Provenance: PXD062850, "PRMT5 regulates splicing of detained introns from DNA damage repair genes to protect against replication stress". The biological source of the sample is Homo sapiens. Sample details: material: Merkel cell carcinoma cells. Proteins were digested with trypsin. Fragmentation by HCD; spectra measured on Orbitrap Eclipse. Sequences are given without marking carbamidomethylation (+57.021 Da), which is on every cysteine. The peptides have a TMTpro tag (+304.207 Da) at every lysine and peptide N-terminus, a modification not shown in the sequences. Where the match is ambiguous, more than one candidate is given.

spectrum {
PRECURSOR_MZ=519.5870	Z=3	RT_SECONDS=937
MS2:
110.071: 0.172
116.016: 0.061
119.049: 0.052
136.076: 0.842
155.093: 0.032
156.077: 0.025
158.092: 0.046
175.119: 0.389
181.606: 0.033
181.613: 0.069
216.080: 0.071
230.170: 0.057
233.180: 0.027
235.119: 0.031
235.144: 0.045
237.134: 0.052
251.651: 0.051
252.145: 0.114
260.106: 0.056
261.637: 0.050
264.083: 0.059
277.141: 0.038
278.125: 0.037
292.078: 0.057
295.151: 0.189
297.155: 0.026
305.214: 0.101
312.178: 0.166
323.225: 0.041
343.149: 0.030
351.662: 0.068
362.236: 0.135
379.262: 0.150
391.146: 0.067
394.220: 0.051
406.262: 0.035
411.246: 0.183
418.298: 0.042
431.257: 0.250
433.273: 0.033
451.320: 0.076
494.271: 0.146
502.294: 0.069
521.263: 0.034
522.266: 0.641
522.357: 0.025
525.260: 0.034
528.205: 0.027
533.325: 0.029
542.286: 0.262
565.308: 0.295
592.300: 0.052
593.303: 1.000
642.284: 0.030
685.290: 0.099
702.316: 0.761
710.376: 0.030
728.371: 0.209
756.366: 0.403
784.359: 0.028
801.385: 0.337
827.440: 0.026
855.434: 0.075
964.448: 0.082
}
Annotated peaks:
175.119,y1
312.178,y2
411.246,y3
542.286,y4
702.316,y5
351.662,y5^2
801.385,y6
964.448,y7
362.236,b1
522.266,b2
593.303,b3
756.366,b4
855.434,b5
158.092,y1-NH3
295.151,y2-NH3
394.220,y3-NH3
525.260,y4-NH3
685.290,y5-NH3
343.149,y5-NH3^2
784.359,y6-NH3
494.271,a2
565.308,a3
728.371,a4
827.440,a5
237.134,int. VH
260.106,int. VC
264.083,int. CM-CO
292.078,int. CM
391.146,int. VCM
528.205,int. CMVH
110.071,imm(H)
136.076,imm(Y)
305.214,tag ion
Likeliest peptide: GCAYVCMVHR - near certain
PTMs: only the fixed ones | Formula: C59[13C]7H106N18[15N]2O17S3 | Bonds covered: 9 of 9 | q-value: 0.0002 | Taxon: Homo sapiens | Neutral mass: 1555.739 Da | Order taken from the database: none